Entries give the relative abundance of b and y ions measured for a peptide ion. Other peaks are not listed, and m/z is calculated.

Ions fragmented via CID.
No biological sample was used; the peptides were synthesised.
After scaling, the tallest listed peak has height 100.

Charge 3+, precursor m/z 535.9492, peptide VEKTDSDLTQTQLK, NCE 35
179.110,1 [b3^2]
229.118,19 [b2]
245.155,2 [y4^2]
260.197,15 [y2]
287.148,1 [b5^2]
309.184,13 [y5^2]
330.664,1 [b6^2]
357.213,6 [b3]
359.708,56 [y6^2]
388.177,40 [b7^2]
388.255,40 [y3]
416.250,22 [y7^2]
444.719,62 [b8^2]
458.261,9 [b4]
489.303,76 [y4]
495.243,78 [b9^2]
517.280,21 [y9^2]
559.272,43 [b10^2]
573.288,9 [b5]
574.793,3 [y10^2]
609.796,13 [b11^2]
617.362,100 [y5]
625.317,3 [y11^2]
660.320,20 [b6]
673.825,23 [b12^2]
689.365,51 [y12^2]
718.409,91 [y6]
730.367,48 [b13^2]
753.886,17 [y13^2]
775.347,35 [b7]
831.493,7 [y7]
888.431,38 [b8]
946.520,1 [y8]
989.479,8 [b9]
1033.552,1 [y9]
1117.537,1 [b10]
1148.579,1 [y10]
1218.585,1 [b11]

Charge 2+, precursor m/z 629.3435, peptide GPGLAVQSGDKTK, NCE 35
212.103,8 [b3]
248.160,10 [y2]
318.172,1 [y6^2]
325.187,13 [b4]
376.255,28 [y3]
382.201,3 [y7^2]
396.224,23 [b5]
467.254,20 [y9^2]
491.282,5 [y4]
495.293,31 [b6]
505.767,3 [b11^2]
523.796,12 [y10^2]
548.304,20 [y5]
552.306,28 [y11^2]
556.291,6 [b12^2]
600.833,18 [y12^2]
623.351,3 [b7]
635.336,24 [y6]
710.383,5 [b8]
763.394,38 [y7]
767.405,2 [b9]
862.463,76 [y8]
882.432,51 [b10]
933.500,100 [y9]
1010.527,25 [b11]
1046.584,6 [y10]
1103.605,14 [y11]
1111.574,17 [b12]
1200.658,1 [y12]

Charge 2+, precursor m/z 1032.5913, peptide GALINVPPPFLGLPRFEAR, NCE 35
355.234,1 [b4]
375.199,1 [y3]
469.277,1 [b5]
522.267,5 [y4]
568.345,6 [b6]
603.343,1 [y10^2]
651.870,2 [y11^2]
665.398,2 [b7]
678.368,2 [y5]
700.396,9 [y12^2]
748.922,100 [y13^2]
762.451,1 [b8]
775.421,6 [y6]
798.456,12 [y14^2]
845.496,2 [b16^2]
855.478,10 [y15^2]
859.504,1 [b9]
888.505,4 [y7]
912.020,13 [y16^2]
945.526,6 [y8]
945.535,6 [b18^2]
968.562,11 [y17^2]
1004.081,3 [y18^2]
1006.572,6 [b10]
1058.611,3 [y9]
1119.656,1 [b11]
1176.678,1 [b12]
1205.679,1 [y10]
1289.762,2 [b13]
1302.732,4 [y11]
1386.814,1 [b14]
1399.784,8 [y12]
1496.837,40 [y13]
1542.916,3 [b15]
1595.906,1 [y14]
1689.984,1 [b16]
1709.949,2 [y15]
1819.026,13 [b17]
1823.033,2 [y16]
1890.064,3 [b18]

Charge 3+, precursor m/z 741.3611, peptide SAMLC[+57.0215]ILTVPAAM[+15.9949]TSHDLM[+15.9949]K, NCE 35
290.117,8 [b3]
294.148,1 [y2]
330.163,1 [y5^2]
373.679,2 [y6^2]
403.201,10 [b4]
407.232,2 [y3]
424.203,1 [y7^2]
497.720,1 [y8^2]
522.259,2 [y4]
533.239,1 [y9^2]
563.232,10 [b5]
617.284,21 [y11^2]
659.318,11 [y5]
666.818,37 [y12^2]
676.316,19 [b6]
717.342,78 [y13^2]
746.350,1 [y6]
773.884,87 [y14^2]
789.400,15 [b7]
830.426,77 [y15^2]
890.447,6 [b8]
908.426,4 [b17^2]
910.441,100 [y16^2]
966.983,42 [y17^2]
989.516,8 [b9]
994.433,2 [y8]
1032.503,26 [y18^2]
1038.485,3 [b19^2]
1065.470,1 [y9]
1068.022,1 [y19^2]
1086.569,1 [b10]
1136.507,2 [y10]
1157.606,1 [b11]
1228.643,1 [b12]
1233.560,2 [y11]
1332.629,1 [y12]
1433.676,1 [y13]

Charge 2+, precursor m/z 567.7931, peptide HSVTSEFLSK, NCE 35
225.098,40 [b2]
234.145,21 [y2]
312.174,1 [y5^2]
321.148,1 [b6^2]
324.167,9 [b3]
347.229,7 [y3]
394.682,1 [b7^2]
406.213,1 [y7^2]
425.214,4 [b4]
451.224,2 [b8^2]
494.297,37 [y4]
494.740,37 [b9^2]
499.264,1 [y9^2]
512.246,2 [b5]
623.340,19 [y5]
641.289,17 [b6]
710.372,14 [y6]
788.357,20 [b7]
811.420,57 [y7]
901.441,25 [b8]
910.488,100 [y8]
988.473,14 [b9]
997.520,93 [y9]

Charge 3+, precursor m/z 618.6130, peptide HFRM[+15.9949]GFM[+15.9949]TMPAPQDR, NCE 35
175.119,2 [y1]
221.121,1 [b3^2]
258.132,5 [y4^2]
285.135,3 [b2]
290.146,1 [y2]
323.150,2 [b5^2]
342.177,9 [y6^2]
396.684,4 [b6^2]
407.697,2 [y7^2]
418.204,3 [y3]
441.236,4 [b3]
458.221,4 [y8^2]
470.202,11 [b7^2]
515.257,20 [y4]
520.726,14 [b8^2]
586.246,68 [b9^2]
586.294,68 [y5]
588.271,18 [b4]
605.273,6 [y10^2]
634.772,2 [b10^2]
645.293,2 [b5]
670.291,8 [b11^2]
683.347,100 [y6]
707.302,3 [y12^2]
782.846,2 [b13^2]
785.352,12 [y13^2]
792.361,3 [b6]
814.388,7 [y7]
840.360,11 [b14^2]
858.886,18 [y14^2]
915.435,7 [y8]
939.396,3 [b7]
1040.444,1 [b8]
1062.471,2 [y9]
1171.484,3 [b9]
1209.539,1 [y10]
1339.574,1 [b11]

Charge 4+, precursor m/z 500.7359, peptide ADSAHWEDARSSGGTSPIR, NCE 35
175.119,1 [y1]
187.071,3 [b2]
193.132,2 [y3^2]
236.648,2 [y4^2]
274.103,1 [b3]
287.171,1 [y5^2]
288.203,2 [y2]
315.682,1 [y6^2]
344.193,1 [y7^2]
345.140,1 [b4]
363.532,1 [y11^3]
380.500,1 [b10^3]
385.256,13 [y3]
387.709,2 [y8^2]
399.164,1 [b7^2]
409.511,1 [b11^3]
431.225,1 [y9^2]
438.522,2 [b12^3]
456.678,4 [b8^2]
457.529,4 [b13^3]
472.288,8 [y4]
476.536,4 [b14^3]
482.199,18 [b5]
492.196,100 [b9^2]
509.275,1 [y10^2]
510.219,1 [b15^3]
539.229,2 [b16^3]
544.794,2 [y11^2]
570.247,2 [b10^2]
571.580,3 [b17^3]
573.336,2 [y5]
576.280,3 [y16^3]
602.307,2 [y12^2]
609.275,1 [b18^3]
630.357,2 [y6]
643.633,6 [y18^3]
657.279,2 [b12^2]
685.790,2 [b13^2]
687.378,1 [y7]
714.300,3 [b14^2]
764.824,3 [b15^2]
797.321,1 [b7]
808.340,1 [b16^2]
863.916,1 [y16^2]
907.432,1 [y17^2]
912.348,2 [b8]
913.409,1 [b18^2]
964.946,1 [y18^2]
983.385,1 [b9]
1088.581,1 [y11]